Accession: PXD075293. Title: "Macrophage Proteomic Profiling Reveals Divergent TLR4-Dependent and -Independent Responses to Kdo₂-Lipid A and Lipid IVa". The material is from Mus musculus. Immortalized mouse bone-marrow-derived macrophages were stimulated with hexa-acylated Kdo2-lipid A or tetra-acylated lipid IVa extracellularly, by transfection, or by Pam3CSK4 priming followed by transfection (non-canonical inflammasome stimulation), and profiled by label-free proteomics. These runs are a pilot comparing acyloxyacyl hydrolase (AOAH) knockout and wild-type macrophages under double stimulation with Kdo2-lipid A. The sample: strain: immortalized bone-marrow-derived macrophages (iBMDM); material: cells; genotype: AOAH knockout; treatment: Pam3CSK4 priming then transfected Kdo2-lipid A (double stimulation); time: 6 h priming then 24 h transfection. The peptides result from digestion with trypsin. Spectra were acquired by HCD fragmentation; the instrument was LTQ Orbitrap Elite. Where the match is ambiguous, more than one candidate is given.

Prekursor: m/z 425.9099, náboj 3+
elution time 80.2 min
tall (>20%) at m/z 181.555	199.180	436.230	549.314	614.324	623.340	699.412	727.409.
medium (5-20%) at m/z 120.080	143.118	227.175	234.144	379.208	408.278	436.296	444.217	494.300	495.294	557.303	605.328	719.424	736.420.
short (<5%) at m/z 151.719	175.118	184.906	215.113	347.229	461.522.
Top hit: RGETLGLIGFGR - very strong
Mods: none | Molecular formula: C56H94N18O16 | Calculated monoisotopic mass: 1274.7095 Da | Error: -1.3 ppm | Intensity explained: 70% | Backbone bonds with an ion: 7 of 11 | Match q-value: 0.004 | Taxon: Mus musculus | Neutral mass: 1274.708 Da | Order taken from the database: R1-T4, F10-G11
Ions assigned: 436.230 = y4, 727.409 = b7, 614.324 = b6, 199.180 = int(LI-28), 549.314 = y5, 699.412 = a7, 444.217 = b4, 719.424 = y7, 227.175 = int(LI), 379.208 = y3, 120.080 = immonium F, 557.303 = b5, 175.118 = y1, 215.113 = y2-17